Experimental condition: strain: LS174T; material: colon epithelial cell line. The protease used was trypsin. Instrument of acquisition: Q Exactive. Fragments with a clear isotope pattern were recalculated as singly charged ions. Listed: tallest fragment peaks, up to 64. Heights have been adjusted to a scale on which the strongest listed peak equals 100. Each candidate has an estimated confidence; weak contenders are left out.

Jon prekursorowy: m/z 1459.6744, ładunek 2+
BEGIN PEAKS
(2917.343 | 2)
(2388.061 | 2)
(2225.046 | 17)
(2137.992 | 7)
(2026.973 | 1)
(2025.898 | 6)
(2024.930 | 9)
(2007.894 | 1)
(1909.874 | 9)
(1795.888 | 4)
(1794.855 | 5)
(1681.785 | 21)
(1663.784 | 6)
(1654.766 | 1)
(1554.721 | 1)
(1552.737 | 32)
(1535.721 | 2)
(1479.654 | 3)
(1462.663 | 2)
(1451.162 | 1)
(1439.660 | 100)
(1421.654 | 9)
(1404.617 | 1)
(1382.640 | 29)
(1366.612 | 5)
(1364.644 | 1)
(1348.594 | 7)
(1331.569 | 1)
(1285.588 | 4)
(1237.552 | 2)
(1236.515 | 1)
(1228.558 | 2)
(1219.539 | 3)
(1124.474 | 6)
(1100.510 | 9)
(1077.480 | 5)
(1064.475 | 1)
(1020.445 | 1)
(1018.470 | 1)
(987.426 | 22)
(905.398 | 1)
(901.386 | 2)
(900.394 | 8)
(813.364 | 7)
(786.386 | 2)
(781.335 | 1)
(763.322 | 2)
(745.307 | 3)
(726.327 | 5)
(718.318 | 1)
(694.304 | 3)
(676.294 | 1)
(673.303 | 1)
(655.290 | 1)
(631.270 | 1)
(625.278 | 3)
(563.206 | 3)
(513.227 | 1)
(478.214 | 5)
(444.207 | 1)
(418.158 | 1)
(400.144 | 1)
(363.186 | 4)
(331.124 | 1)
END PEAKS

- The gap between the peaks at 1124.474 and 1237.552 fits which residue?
  It works out to 113.078, which fits leucine or isoleucine (L/I) (residue mass 113.084).

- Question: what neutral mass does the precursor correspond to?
  Subtract 1.00728 from the m/z and multiply the result by 2: 2917.334 Da.

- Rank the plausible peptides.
  ISENSYSLDDLEIGPGQLSSSTFDSEK
Certainty: 99%

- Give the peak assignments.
  331.124 (int(SEN)); 363.186 (y3); 418.158 (int(SENS)); 444.207 (b4); 478.214 (y4); 513.227 (b5-H2O); 625.278 (y5); 676.294 (b6-H2O); 694.304 (b6); 726.327 (y6); 763.322 (b7-H2O); 781.335 (b7); 813.364 (y7); 900.394 (y8); 987.426 (y9); 1100.510 (y10); 1124.474 (b10); 1219.539 (b11-H2O); 1228.558 (y11); 1237.552 (b11); 1285.588 (y12); 1348.594 (b12-H2O); 1364.644 (y13-H2O); 1366.612 (b12); 1382.640 (y13); 1421.654 (y14-H2O); 1439.660 (y14); 1451.162 (p-NH3^2+); 1462.663 (b13-NH3); 1535.721 (y15-NH3); 1552.737 (y15); 1663.784 (y16-H2O); 1681.785 (y16); 1794.855 (y17); 1909.874 (y18); 2007.894 (y19-NH3); 2024.930 (y19); 2137.992 (y20); 2225.046 (y21)

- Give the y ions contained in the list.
  y3, y4, y5, y6, y7, y8, y9, y10, y11, y12, y13, y14, y15, y16, y17, y18, y19, y20 and y21.

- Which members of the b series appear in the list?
  b4, b6, b7, b10, b11 and b12.

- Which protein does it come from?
  LIM domain and actin-binding protein 1 (LIMA1, Q9UHB6), residues 224 to 250.

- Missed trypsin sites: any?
  The peptide contains none.